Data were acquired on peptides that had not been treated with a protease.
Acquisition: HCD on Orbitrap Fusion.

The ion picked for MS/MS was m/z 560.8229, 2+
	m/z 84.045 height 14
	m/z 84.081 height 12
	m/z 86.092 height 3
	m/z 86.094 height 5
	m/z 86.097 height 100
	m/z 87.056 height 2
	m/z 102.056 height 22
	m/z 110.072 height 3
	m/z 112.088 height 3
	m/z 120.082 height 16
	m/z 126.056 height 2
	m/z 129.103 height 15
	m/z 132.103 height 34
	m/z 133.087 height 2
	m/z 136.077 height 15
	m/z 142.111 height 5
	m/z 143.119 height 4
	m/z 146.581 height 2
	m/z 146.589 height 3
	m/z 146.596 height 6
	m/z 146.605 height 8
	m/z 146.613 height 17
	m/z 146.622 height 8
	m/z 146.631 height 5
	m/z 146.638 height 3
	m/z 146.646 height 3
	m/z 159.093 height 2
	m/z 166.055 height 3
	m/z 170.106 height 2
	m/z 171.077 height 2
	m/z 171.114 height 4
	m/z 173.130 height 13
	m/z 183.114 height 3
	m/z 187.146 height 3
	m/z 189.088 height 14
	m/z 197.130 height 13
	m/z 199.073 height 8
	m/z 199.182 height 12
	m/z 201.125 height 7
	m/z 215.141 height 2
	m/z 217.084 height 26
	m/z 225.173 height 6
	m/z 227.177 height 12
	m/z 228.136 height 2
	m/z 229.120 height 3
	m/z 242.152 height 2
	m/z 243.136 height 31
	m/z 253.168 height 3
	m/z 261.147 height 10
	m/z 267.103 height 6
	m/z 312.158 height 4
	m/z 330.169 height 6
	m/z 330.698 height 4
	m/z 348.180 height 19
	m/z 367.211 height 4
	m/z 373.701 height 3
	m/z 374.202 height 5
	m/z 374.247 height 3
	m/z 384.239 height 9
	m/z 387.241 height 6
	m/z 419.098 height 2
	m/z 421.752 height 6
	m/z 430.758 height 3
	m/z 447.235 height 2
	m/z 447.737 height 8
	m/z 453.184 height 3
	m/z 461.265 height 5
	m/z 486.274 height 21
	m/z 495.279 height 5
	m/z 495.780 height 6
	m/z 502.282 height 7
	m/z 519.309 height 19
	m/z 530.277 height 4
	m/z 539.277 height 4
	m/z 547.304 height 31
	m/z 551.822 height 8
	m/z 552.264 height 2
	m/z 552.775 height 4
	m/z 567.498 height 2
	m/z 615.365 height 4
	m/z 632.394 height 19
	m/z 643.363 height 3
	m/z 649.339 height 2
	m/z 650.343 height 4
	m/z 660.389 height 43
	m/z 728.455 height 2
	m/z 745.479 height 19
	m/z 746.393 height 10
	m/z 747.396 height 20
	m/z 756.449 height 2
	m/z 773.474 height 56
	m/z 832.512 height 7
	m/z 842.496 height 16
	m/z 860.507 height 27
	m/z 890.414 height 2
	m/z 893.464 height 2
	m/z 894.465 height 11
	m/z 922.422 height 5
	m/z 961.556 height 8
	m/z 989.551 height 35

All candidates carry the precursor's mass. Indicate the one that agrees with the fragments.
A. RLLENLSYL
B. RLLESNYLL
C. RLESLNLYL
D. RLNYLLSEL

Choice D (RLNYLLSEL). Matched fragment ions of the b and y series: 3 for A, 3 for B, 4 for C and 14 for D.

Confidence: secure
Matched peaks: 86.097 -> imm L/I; 773.474 -> b6; 660.389 -> b5; 989.551 -> b8; 132.103 -> y1; 243.136 -> y2-18; 547.304 -> b4; 860.507 -> b7; 217.084 -> int. SE; 102.056 -> imm E; 486.274 -> b8-18^2; 519.309 -> a4; 348.180 -> y3; 632.394 -> a5; 745.479 -> a6; 842.496 -> b7-18; 136.077 -> imm Y; 84.045 -> imm E-18; 189.088 -> int. SE-28; 173.130 -> int. LS-28; 227.177 -> int. LL; 199.182 -> int. LL-28; 261.147 -> y2; 384.239 -> b3; 199.073 -> int. SE-18; 551.822 -> parent-18^2; 961.556 -> a8; 201.125 -> int. LS; 832.512 -> a7; 387.241 -> b6^2; 330.169 -> y3-18; 421.752 -> b7-18^2; 495.780 -> b8^2 M+1; 495.279 -> b8^2; 461.265 -> y4; 530.277 -> b4-17; 367.211 -> b3-17; 330.698 -> b5^2; 183.114 -> int. LS-18; 430.758 -> b7^2; 643.363 -> b5-17; 112.088 -> imm R-17; 253.168 -> b2-17; 87.056 -> imm N; 756.449 -> b6-17; 228.136 -> int. LN